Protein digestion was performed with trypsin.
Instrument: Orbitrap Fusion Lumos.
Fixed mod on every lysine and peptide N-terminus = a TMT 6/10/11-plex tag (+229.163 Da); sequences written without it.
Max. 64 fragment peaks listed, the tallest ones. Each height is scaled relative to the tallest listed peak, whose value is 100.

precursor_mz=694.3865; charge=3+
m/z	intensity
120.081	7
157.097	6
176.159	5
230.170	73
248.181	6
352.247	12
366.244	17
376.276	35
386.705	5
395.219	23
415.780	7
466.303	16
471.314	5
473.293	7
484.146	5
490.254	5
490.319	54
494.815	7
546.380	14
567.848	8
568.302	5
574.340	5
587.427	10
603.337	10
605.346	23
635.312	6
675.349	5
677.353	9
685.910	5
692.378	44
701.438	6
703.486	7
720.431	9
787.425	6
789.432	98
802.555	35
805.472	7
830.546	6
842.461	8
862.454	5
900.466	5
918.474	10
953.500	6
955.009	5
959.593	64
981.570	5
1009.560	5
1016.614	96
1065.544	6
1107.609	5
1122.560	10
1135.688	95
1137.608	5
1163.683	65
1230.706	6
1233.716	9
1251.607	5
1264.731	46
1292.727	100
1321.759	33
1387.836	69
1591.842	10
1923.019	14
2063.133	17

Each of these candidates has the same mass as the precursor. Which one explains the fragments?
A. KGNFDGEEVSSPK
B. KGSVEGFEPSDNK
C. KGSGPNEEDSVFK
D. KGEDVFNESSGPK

Candidate B, KGSVEGFEPSDNK. The matched b and y ions number 2 for A, 19 for B, 4 for C and 2 for D.

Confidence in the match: 99%
Identified fragments:
120.081: imm F
230.170: cleaved tag
366.244: b3²⁺
376.276: y1
386.705: y5-NH3²⁺
395.219: y5²⁺
415.780: b4²⁺
473.293: y2-NH3
490.319: y2
587.427: b1
605.346: y3
675.349: y4-NH3
692.378: y4
703.486: a3
787.425: b11-H2O²⁺
789.432: y5
802.555: a4
830.546: b4
900.466: y6-H2O
918.474: y6
959.593: b5
1016.614: b6
1065.544: y7
1122.560: y8
1135.688: a7
1163.683: b7
1251.607: y9
1264.731: a8
1292.727: b8
1591.842: b11